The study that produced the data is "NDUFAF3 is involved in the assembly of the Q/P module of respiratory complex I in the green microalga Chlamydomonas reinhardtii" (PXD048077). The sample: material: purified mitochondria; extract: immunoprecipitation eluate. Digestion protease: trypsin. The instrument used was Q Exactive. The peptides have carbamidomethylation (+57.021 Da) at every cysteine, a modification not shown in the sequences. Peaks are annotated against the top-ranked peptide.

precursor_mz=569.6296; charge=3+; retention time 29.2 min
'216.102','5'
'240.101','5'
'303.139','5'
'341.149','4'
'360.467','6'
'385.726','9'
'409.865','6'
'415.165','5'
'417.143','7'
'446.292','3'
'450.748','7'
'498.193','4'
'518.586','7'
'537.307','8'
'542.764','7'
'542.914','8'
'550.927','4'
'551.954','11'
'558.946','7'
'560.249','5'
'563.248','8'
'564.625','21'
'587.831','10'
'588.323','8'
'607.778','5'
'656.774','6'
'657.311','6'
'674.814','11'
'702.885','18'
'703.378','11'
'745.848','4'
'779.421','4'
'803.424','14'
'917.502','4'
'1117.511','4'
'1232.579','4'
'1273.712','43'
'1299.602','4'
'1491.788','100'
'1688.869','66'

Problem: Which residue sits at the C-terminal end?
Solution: Lysine [K].

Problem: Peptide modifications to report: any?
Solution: None.

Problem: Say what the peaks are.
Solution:
y4 446.29
y8 917.50
y9++ +R 537.31
y10++ +T 587.83
y11 +V 1273.71
y12++ +M 702.89
y13 +S 1491.79
y14++ +N 803.42
b2 +TN 216.10
b12++ 674.81
y7-H2O++ 385.73
y8-NH3++ 450.75
b4-NH3 417.14

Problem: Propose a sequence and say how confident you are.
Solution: TNSMVTRENLDSVLK
Est. probability: 99%